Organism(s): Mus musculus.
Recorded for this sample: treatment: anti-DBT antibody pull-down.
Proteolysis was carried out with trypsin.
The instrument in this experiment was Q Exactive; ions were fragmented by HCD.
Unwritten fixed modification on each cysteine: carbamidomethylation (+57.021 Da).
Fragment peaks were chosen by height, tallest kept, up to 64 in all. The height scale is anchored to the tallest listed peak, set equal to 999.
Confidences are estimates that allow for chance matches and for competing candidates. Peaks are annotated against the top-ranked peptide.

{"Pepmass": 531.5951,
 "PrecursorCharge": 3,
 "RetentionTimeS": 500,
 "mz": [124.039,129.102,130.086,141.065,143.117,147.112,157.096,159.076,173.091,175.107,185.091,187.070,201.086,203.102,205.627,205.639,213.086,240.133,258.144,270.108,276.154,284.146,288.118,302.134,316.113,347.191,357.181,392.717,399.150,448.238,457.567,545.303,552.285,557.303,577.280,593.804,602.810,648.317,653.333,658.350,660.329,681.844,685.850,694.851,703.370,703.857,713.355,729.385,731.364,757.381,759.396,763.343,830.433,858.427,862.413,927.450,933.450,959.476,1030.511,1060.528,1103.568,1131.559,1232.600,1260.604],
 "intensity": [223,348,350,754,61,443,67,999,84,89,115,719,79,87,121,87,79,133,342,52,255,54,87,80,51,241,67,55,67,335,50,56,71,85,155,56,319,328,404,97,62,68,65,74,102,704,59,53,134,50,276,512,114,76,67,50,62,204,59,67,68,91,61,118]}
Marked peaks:
* 147.112 = y1
* 276.154 = y2
* 347.191 = y3
* 448.238 = y4
* 577.280 = y5
* 648.317 = y6
* 763.343 = y7
* 862.413 = y8
* 933.450 = y9
* 1103.568 = y10
* 552.285 = y10^2
* 602.810 = y11^2
* 653.333 = y12^2
* 703.857 = y13^2
* 187.070 = b2
* 288.118 = b3
* 731.364 = b7
* 830.433 = b8
* 129.102 = y1-H2O
* 130.086 = y1-NH3
* 258.144 = y2-H2O
* 593.804 = y11-H2O^2
* 694.851 = y13-H2O^2
* 270.108 = b3-H2O
* 713.355 = b7-H2O
* 357.181 = b7-H2O^2
* 927.450 = b9-H2O
* 159.076 = a2
* 173.091 = internal-TA
* 175.107 = internal-TT-CO
* 185.091 = internal-TT-H2O
* 201.086 = internal-AE
* 203.102 = internal-TT
* 302.134 = internal-AET
* 316.113 = internal-DAE
* 143.117 = K(ac) immonium
Possible peptides: {"GETTTK[+42.0106]AVDAETAEK": "90%"}
Chemical formula: C65H109N17O29 | Precursor error: +3.6 ppm | Cleavages seen: 13 of 14 | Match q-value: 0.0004 | Protein's organism: Streptococcus sp. | Neutral mass: 1591.763 Da